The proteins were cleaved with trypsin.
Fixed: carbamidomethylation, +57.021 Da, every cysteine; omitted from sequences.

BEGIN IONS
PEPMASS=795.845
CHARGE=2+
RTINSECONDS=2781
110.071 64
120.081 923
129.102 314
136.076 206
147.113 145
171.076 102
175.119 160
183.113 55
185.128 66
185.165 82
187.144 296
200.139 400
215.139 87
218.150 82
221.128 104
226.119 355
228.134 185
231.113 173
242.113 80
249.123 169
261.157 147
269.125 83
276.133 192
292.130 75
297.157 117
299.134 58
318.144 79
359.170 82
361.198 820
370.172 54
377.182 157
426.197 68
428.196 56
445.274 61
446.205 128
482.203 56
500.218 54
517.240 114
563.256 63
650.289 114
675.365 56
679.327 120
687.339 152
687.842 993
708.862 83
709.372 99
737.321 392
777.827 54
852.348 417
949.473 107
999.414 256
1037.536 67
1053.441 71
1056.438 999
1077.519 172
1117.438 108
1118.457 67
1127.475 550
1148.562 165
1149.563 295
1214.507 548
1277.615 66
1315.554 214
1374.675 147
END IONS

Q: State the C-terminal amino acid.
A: That is arginine (R).

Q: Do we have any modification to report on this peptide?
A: No, none to report.

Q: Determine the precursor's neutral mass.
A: Neutral mass = 2 × (m/z − 1.00728) = 1589.675 Da.

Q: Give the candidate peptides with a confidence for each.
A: GAFTSAGFDSSSDWR [0.99]

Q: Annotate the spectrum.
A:
| m/z | ion |
|---|---|
| 120.081 | immonium F |
| 175.119 | y1 |
| 221.128 | internal-FT-CO |
| 231.113 | internal-FT-H2O |
| 249.123 | internal-FT |
| 276.133 | b3 |
| 359.170 | b4-H2O |
| 361.198 | y2 |
| 377.182 | b4 |
| 446.205 | b5-H2O |
| 517.240 | b6-H2O |
| 563.256 | y4 |
| 650.289 | y5 |
| 737.321 | y6 |
| 852.348 | y7 |
| 999.414 | y8 |
| 1056.438 | y9 |
| 1127.475 | y10 |
| 1214.507 | y11 |
| 1315.554 | y12 |

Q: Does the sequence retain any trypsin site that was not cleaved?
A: None were missed.